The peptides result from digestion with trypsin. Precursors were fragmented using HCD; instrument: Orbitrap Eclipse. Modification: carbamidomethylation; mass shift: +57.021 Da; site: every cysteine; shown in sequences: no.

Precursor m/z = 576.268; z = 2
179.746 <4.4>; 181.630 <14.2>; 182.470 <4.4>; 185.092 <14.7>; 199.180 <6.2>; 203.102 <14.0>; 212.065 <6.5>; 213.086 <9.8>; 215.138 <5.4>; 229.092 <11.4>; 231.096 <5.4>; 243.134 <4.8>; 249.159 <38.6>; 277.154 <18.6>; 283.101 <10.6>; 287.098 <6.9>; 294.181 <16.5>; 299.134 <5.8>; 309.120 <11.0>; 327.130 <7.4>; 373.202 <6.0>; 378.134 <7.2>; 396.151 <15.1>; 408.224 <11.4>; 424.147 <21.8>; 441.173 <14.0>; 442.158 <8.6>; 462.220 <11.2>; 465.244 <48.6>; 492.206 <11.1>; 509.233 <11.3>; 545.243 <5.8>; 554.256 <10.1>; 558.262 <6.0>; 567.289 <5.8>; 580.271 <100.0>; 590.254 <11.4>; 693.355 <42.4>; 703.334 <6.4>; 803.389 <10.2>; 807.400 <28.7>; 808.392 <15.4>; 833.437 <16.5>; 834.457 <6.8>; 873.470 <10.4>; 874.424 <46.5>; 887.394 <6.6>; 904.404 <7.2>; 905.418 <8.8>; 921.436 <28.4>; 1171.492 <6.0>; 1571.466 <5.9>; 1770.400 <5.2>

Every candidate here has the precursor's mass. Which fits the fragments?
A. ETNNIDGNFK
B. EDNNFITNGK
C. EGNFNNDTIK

Selected: A, ETNNIDGNFK. Tally of matched b and y ions: 8 for A, 0 for B and 0 for C.

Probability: 0.99
Peaks accounted for: 294.181 (y(2)); 408.224 (y(3)); 465.244 (y(4)); 580.271 (y(5)); 693.355 (y(6)); 807.400 (y(7)); 921.436 (y(8)); 231.096 (b(2)); 277.154 (y(2)-NH3); 904.404 (y(8)-NH3); 213.086 (b(2)-H2O); 327.130 (b(3)-H2O); 441.173 (b(4)-H2O); 442.158 (b(4)-NH3); 554.256 (b(5)-H2O); 203.102 (a(2)); 229.092 (internal NN); 287.098 (internal DGN)